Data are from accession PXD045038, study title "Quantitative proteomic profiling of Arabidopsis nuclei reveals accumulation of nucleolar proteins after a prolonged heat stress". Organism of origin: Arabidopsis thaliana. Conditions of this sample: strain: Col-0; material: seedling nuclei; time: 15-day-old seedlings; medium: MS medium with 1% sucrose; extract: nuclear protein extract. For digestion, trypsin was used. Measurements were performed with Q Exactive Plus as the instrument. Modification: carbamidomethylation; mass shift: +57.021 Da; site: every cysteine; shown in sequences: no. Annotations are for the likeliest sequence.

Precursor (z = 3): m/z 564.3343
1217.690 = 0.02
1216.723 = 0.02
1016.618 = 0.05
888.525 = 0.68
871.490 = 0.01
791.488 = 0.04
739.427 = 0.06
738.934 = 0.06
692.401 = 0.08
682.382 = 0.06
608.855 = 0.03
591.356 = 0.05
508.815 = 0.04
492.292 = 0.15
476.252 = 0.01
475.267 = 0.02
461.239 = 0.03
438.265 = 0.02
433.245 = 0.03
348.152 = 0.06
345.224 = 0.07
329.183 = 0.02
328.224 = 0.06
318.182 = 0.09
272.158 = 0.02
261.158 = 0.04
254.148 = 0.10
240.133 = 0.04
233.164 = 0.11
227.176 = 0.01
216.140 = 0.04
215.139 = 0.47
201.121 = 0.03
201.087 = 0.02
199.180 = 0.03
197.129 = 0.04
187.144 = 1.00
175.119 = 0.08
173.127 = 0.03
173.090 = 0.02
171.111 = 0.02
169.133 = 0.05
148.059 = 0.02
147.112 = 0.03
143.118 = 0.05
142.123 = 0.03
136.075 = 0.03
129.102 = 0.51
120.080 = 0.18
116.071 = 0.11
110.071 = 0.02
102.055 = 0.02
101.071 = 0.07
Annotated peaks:
- 120.080: imm F
- 143.118: int(GI-CO)
- 171.111: int(GI)
- 173.090: int(GE[+14.0157]-CO)
- 173.127: int(VT-CO)
- 175.119: y1
- 187.144: a2
- 197.129: b2-H2O
- 199.180: int(LL-CO)
- 201.087: int(GE[+14.0157])
- 201.121: int(VT)
- 215.139: b2
- 227.176: int(LL)
- 233.164: int(LF-CO)
- 254.148: int(E[+14.0157]K-H2O)
- 261.158: int(LF)
- 272.158: int(E[+14.0157]K)
- 318.182: int(LFG)
- 328.224: b3
- 329.183: int(GE[+14.0157]K)
- 345.224: y3
- 348.152: int(FGE[+14.0157])
- 461.239: int(LFGE[+14.0157])
- 475.267: y4-NH3
- 476.252: int(FGE[+14.0157]K)
- 492.292: y4
- 508.815: y9 2+
- 591.356: y5
- 608.855: y11 2+
- 682.382: y12 2+
- 692.401: y6
- 738.934: y13 2+
- 791.488: y7
- 871.490: y8-NH3
- 888.525: y8
- 1016.618: y9
- 1216.723: y11
Sequence: TLLFGE[+14.0157]KPVTVFGIR (90%)
Precursor error: -0.4 ppm
Explained intensity: 78%
Residues the ladder does not order: T1-L2, G5-E6, G13-I14